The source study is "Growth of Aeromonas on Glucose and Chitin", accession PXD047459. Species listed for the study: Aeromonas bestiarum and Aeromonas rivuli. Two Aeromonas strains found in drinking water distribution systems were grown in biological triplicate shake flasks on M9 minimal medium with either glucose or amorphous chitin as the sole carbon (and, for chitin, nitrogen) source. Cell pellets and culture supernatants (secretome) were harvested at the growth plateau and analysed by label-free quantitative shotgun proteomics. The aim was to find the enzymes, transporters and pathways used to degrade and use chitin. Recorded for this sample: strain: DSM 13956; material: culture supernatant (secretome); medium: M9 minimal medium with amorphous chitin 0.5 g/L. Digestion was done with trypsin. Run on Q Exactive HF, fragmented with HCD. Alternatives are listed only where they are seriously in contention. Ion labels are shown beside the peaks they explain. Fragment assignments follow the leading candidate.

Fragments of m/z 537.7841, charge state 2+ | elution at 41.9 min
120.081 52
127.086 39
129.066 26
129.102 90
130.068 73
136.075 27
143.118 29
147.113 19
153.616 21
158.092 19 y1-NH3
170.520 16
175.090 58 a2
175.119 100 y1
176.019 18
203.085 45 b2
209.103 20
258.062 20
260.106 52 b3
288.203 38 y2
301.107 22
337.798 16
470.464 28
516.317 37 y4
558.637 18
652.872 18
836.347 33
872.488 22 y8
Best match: MAGLADVEIR [98%]
Monoisotopic mass: 1073.5539 Da
Precursor mass error: -0.3 ppm
Matched intensity: 39%
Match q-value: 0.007
Measured neutral mass: 1073.554 Da
Residues the ladder does not order: M1-A2, L4-D6, V7-E8